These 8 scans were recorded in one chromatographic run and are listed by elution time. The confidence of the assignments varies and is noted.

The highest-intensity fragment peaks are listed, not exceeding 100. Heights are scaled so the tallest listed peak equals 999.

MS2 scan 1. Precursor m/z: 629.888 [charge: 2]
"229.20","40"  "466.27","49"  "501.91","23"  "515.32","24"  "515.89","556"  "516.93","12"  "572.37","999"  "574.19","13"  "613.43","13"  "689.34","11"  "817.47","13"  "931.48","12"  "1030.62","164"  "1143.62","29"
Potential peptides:
1) (tmtpro)-VTIAQGGVLP: 0.90
Modified residues: a TMTpro tag on the N-terminus
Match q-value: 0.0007
Observed mass: 1257.761 Da
Peptide ends: one end was not made by the enzyme
Ions assigned: y2 229.20; b4 689.34; b5 817.47; b7 931.48; b8 1030.62; b9 1143.62

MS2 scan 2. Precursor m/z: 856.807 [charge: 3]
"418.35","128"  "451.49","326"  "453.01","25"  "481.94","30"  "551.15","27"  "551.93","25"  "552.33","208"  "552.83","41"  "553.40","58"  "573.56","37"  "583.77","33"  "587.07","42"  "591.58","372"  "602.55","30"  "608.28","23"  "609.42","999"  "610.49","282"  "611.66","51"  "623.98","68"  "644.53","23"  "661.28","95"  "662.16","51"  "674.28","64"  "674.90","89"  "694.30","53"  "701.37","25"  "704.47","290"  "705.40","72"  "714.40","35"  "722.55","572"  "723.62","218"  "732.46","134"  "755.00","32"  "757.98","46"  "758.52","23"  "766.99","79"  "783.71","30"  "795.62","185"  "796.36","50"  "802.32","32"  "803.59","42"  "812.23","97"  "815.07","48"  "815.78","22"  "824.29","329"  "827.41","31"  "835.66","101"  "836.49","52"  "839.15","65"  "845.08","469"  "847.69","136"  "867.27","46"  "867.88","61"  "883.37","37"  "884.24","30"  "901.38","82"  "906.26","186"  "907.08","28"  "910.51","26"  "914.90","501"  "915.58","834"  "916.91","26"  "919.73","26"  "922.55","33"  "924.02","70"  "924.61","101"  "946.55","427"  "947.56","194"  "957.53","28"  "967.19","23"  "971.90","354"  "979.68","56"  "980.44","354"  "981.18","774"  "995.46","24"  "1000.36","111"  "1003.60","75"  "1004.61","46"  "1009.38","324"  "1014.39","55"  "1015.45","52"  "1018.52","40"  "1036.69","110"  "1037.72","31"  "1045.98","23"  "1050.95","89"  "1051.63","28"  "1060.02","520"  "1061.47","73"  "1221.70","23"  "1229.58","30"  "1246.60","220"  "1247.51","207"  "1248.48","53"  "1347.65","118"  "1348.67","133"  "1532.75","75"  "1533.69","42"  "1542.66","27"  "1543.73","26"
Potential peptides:
1) (tmtpro)-IGWADVGGWTGQGGSILGTK(tmtpro): 0.99
Modified residues: a TMTpro tag on the N-terminus and a TMTpro tag on K20
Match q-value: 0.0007
Observed mass: 2567.399 Da
Peptide ends: one end was not made by the enzyme
Ions assigned: b1 418.35; y1 451.49; y2 552.33; y3 609.42; y3 iso1 610.49; b3 661.28; y4-H2O or a4 704.47; b4-H2O 714.40; y4 722.55; y4 iso1 723.62; b4 732.46; y12++ 755.00; b13++ 795.62; y14++ 812.23; b14++ 824.29; y5 835.66; y5 iso1 836.49; b5 847.69; b16-H2O++ 914.90; y6 922.55; b6 946.55; b6 iso1 947.56; b17-H2O++ 971.90; y7 979.68; b17++ 980.44; b18-H2O++ 1000.36; b7 1003.60; b7 iso1 1004.61; b18++ 1009.38; y8 1036.69; y8 iso1 1037.72; b19++ 1060.02; y10 1221.70; b9 1246.60; b9 iso1 1247.51; b10 1347.65; b12 1532.75; b12 iso1 1533.69

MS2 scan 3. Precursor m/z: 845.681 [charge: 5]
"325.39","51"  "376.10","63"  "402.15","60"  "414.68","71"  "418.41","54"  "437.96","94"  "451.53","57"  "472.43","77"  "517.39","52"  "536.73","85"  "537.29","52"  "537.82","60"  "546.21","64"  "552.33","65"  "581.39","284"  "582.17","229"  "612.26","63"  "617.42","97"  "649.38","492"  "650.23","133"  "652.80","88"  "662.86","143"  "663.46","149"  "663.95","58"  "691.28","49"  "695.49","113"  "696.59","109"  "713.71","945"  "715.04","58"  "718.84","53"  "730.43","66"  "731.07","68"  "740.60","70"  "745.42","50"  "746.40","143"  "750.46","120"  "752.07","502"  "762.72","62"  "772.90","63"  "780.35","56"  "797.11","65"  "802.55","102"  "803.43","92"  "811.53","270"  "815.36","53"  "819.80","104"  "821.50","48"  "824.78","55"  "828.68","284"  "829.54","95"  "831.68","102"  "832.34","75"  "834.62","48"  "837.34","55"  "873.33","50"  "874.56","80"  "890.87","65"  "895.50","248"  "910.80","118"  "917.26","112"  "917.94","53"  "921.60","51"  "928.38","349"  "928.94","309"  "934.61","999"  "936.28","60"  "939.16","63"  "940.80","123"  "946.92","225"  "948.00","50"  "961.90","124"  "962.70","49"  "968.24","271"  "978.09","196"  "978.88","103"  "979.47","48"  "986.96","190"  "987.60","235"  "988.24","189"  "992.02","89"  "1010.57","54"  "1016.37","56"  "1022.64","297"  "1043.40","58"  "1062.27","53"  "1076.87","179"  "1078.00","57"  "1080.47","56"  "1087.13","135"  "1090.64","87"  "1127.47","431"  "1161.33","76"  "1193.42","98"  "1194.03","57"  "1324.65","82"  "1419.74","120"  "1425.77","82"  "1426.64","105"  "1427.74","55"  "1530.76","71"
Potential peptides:
1) (tmtpro)-GLISPMMARLAAAALK(tmtpro)PSATFDPGSGQQPTPTK(tmtpro) as its M+1 isotope: 0.25
Observed mass: 4223.369 Da (M+1 peak)
Ions assigned: y3++ 325.39; y3 649.38; y3 iso1 650.23; y10++ 652.80; y4 750.46; y16++ 961.90; y17++ 1010.57; y23++ 1425.77

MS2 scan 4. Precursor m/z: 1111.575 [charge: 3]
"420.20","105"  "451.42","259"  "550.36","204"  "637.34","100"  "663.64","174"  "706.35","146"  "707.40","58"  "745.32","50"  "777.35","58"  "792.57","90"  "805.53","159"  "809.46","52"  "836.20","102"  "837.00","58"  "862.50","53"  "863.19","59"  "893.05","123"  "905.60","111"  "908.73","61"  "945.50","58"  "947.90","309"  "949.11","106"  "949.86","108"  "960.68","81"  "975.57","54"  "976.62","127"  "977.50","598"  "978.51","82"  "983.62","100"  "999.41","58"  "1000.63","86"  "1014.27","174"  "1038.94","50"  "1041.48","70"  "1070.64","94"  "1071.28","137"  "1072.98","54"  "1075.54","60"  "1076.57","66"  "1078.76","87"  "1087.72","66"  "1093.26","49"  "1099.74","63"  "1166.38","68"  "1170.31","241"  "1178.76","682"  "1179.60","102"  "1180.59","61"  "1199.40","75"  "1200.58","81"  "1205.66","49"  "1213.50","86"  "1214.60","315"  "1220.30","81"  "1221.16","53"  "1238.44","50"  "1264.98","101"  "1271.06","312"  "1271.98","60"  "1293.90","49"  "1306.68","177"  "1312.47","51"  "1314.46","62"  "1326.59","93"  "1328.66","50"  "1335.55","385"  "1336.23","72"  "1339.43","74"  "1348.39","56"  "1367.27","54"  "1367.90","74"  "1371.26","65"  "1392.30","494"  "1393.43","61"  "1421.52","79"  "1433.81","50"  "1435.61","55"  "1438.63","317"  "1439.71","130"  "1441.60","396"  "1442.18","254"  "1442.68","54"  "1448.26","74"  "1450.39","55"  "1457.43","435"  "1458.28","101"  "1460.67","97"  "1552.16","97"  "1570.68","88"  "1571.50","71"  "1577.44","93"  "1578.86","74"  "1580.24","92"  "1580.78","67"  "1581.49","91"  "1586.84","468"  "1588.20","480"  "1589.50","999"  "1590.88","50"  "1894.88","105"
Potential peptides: none found
Observed mass: 3331.703 Da

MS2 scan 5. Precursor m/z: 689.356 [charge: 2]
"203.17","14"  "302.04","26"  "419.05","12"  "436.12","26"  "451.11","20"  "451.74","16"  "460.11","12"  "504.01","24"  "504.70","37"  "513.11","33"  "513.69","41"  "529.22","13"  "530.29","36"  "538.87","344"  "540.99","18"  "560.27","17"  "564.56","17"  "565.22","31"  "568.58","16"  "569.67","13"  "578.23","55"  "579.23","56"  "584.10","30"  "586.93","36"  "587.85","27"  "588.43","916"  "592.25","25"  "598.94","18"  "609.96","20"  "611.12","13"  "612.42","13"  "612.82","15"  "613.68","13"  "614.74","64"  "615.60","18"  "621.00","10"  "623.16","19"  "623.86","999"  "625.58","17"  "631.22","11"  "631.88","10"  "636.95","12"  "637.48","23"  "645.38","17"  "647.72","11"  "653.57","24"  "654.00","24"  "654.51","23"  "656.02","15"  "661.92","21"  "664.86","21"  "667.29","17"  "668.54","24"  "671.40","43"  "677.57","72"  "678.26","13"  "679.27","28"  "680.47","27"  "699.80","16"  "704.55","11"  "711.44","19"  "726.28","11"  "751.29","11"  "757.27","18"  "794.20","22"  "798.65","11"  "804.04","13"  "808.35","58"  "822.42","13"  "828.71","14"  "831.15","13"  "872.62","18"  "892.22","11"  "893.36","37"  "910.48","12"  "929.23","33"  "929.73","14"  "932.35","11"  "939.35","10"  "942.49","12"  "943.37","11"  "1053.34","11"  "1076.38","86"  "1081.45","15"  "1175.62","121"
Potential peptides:
1) (tmtpro)-MSSFGDFVAL: 0.85
Modified residues: a TMTpro tag on the N-terminus
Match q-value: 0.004
Observed mass: 1376.697 Da
Peptide ends: one end was not made by the enzyme
Ions assigned: y3 302.04; b1 436.12; b3-H2O 592.25; b6 929.23; b7 1076.38; b8 1175.62

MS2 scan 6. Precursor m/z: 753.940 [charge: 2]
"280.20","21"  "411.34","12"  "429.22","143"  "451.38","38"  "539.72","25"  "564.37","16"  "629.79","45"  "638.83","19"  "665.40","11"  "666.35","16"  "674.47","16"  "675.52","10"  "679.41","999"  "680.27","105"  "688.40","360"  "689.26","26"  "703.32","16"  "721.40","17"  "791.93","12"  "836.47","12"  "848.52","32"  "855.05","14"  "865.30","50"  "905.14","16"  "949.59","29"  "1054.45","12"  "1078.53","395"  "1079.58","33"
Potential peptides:
1) (tmtpro)-AVFVDLEPTVI: 0.90
Modified residues: a TMTpro tag on the N-terminus
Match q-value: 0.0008
Observed mass: 1505.865 Da
Peptide ends: one end was not made by the enzyme
Ions assigned: y4 429.22; b5 836.47; b6 949.59; b7 1078.53; b7 iso1 1079.58

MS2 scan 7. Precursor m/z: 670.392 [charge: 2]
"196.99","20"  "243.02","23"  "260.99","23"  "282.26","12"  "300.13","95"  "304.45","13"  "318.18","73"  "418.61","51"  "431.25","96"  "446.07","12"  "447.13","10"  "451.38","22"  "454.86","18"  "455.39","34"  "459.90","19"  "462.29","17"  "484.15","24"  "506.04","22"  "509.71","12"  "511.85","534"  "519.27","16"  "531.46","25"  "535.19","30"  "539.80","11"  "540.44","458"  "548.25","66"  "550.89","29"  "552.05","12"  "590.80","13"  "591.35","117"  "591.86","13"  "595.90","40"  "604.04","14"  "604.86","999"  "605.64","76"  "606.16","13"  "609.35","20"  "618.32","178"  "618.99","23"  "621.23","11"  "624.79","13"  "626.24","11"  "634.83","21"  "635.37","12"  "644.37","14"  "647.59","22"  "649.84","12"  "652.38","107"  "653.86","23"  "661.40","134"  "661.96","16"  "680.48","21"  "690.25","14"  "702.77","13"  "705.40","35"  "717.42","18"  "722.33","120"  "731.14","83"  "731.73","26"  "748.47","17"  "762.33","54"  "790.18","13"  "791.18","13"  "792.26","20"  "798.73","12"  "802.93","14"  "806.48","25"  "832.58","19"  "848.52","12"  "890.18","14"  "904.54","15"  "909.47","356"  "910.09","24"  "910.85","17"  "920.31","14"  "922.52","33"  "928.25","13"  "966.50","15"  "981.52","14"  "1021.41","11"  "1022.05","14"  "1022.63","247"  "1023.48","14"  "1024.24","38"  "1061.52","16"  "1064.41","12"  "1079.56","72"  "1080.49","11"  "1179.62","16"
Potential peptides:
1) (tmtpro)-LTVSGFLGEL: 0.99
Modified residues: a TMTpro tag on the N-terminus
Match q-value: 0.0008
Observed mass: 1338.769 Da
Peptide ends: one end was not made by the enzyme
Ions assigned: y2-H2O 243.02; y2 260.99; y3-H2O 300.13; y3 318.18; y4 431.25; b3 618.32; prec-H2O++ 661.40; b4 705.40; y7 722.33; b5 762.33; b6 909.47; y9 922.52; b7 1022.63; b7 iso1 1023.48; b8 1079.56; b8 iso1 1080.49

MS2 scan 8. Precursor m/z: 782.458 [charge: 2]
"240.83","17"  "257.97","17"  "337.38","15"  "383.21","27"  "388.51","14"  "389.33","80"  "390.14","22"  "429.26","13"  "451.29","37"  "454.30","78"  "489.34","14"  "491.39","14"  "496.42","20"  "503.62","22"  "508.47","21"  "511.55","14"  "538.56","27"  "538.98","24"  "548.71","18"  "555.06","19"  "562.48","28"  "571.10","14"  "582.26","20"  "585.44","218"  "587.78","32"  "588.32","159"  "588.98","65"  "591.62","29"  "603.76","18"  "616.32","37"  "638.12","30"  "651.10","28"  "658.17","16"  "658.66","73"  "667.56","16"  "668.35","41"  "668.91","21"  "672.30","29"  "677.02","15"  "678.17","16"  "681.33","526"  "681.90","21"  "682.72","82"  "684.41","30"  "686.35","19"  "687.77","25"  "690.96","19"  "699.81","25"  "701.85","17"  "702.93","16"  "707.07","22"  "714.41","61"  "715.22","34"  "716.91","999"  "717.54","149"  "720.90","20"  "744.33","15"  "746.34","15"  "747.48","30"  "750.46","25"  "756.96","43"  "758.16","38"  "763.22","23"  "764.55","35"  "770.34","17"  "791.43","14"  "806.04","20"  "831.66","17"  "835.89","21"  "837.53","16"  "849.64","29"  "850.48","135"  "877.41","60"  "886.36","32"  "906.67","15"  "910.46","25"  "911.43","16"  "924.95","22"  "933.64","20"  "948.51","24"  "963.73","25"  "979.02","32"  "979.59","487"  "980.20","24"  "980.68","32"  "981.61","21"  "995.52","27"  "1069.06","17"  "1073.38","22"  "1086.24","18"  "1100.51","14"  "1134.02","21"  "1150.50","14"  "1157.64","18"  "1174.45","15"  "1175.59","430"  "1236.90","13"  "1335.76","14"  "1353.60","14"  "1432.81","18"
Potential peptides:
1) (tmtpro)-VVLAYEPVWAI: 0.99
Modified residues: a TMTpro tag on the N-terminus
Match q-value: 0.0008
Observed mass: 1562.901 Da
Peptide ends: one end was not made by the enzyme
Ions assigned: y3 389.33; y3 iso1 390.14; y5 585.44; a3 588.32; b3 616.32; y6 714.41; y6 iso1 715.22; b5 850.48; y7 877.41; y8 948.51; b6 979.59; b8 1175.59

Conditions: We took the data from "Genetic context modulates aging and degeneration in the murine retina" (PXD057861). The sample comes from Mus musculus. Protein cleavage by trypsin. The spectra come from Orbitrap Eclipse, and fragmentation was by CID. Fragment masses are of low resolution, good to about 0.5 m/z.